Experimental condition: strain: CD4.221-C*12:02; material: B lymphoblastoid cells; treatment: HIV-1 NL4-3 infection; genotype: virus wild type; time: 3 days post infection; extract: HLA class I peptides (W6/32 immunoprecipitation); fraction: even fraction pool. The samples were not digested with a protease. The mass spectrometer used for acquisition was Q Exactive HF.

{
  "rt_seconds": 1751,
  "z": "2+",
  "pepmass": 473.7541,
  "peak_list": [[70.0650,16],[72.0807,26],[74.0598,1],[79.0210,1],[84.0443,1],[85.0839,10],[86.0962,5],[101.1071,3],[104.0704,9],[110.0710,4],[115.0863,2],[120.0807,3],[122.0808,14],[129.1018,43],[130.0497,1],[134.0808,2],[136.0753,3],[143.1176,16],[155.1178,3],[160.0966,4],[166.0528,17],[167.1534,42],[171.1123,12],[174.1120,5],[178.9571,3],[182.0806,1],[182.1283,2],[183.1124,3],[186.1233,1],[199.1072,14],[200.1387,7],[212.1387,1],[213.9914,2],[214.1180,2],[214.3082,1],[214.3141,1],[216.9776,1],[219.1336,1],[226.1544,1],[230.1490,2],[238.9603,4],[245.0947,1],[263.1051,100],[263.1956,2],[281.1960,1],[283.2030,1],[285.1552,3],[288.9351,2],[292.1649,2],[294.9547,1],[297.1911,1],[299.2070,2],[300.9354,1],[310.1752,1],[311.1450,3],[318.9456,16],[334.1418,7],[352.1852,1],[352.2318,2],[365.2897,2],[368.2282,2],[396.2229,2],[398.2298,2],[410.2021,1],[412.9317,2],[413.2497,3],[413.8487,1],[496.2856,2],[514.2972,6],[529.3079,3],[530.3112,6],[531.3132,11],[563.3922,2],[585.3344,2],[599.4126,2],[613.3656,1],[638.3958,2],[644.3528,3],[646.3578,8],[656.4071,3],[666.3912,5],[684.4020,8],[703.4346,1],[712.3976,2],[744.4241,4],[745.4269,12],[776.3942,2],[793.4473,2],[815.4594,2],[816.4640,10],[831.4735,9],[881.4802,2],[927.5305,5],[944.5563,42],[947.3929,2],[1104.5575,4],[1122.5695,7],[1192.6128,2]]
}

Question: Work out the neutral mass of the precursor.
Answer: 945.494 Da, from (m/z − 1.00728) × 2.

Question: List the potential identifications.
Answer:
- VATKNVAPM[Oxidation] 95%

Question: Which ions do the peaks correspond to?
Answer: imm(P) (70.07), imm(V) (72.08), imm(T) (74.06), imm(K) (101.11), a2 (143.12), y1 (166.05), b2 (171.11), y2-CH4SO (199.11), y2-H2O (245.09), y2 (263.11), int NVA (285.16), y3 (334.14), int KNVA (413.25), b5-H2O (496.29), b5 (514.30), b6 (613.37), a7 (656.41), b7-H2O (666.39), b7 (684.40), y7-CH4SO (712.40), y7 (776.39)